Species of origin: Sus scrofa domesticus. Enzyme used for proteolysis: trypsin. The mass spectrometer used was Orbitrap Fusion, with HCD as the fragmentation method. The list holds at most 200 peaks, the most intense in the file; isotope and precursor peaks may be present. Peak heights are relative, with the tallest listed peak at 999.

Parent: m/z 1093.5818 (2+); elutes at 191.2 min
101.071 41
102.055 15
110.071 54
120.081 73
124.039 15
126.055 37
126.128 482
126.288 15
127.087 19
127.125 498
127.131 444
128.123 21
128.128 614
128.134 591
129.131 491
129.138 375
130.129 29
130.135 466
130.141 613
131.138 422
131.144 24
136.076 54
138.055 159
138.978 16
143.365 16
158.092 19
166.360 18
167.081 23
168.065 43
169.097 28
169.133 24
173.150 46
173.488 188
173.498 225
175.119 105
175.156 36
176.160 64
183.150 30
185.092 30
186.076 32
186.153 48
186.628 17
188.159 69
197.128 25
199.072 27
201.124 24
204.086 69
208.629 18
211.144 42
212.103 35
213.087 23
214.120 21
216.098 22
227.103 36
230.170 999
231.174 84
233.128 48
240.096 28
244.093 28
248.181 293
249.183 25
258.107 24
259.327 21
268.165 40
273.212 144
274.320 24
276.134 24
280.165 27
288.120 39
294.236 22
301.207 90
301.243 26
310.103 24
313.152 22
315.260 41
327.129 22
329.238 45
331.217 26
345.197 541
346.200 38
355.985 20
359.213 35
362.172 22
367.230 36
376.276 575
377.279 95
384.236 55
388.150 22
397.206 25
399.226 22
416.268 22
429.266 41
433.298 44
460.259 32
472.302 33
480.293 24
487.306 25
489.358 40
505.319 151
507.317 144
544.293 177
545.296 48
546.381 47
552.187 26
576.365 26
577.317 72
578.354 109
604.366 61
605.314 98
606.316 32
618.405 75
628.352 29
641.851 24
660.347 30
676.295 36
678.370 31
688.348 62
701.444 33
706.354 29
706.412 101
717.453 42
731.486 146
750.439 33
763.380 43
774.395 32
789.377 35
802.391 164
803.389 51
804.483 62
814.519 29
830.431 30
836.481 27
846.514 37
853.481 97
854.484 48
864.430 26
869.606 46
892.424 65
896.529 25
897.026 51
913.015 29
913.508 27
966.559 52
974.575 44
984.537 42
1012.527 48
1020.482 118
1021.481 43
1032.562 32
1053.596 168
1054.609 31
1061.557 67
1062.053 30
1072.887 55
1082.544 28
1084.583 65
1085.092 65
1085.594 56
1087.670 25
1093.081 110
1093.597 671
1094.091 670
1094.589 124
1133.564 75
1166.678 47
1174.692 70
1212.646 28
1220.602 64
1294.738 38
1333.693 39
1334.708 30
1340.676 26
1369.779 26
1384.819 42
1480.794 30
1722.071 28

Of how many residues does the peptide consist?
It contains 15 residues.

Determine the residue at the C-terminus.
K, that is, lysine.

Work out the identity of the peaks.
101.071: imm(Q), 102.055: imm(E), 120.081: imm(F), 126.128: reporter ion, 127.125: reporter ion, 127.131: reporter ion, 128.123: reporter ion, 128.128: reporter ion, 128.134: reporter ion, 129.131: reporter ion, 129.138: reporter ion, 130.129: reporter ion, 130.135: reporter ion, 130.141: reporter ion, 131.138: reporter ion, 131.144: reporter ion, 136.076: imm(Y), 230.170: cleaved tag, 231.174: cleaved tag M+1, 288.120: TGE internal, 345.197: b1, 346.200: b1 M+1, 362.172: PYT internal, 376.276: y1, 377.279: y1 M+1, 507.317: y2, 577.317: a3, 578.354: y3, 605.314: b3, 606.316: b3 M+1, 676.295: PYTGEQ internal, 678.370: a4, 688.348: b4-H2O, 706.354: b4, 706.412: y4, 763.380: b5, 853.481: y5, 854.484: y5 M+1, 864.430: a6, 892.424: b6, 966.559: y6, 1020.482: b7, 1021.481: b7 M+1, 1053.596: y7, 1084.583: parent-H2O²⁺, 1085.092: parent-H2O²⁺ M+1, 1085.594: parent-H2O²⁺ M+2, 1133.564: b8, 1166.678: y8, 1220.602: b9, 1294.738: y9, 1333.693: b10, 1480.794: y11

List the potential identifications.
{"[TMT6plex]-DPYTGEQISLFQAMK[TMT6plex]": "99%"}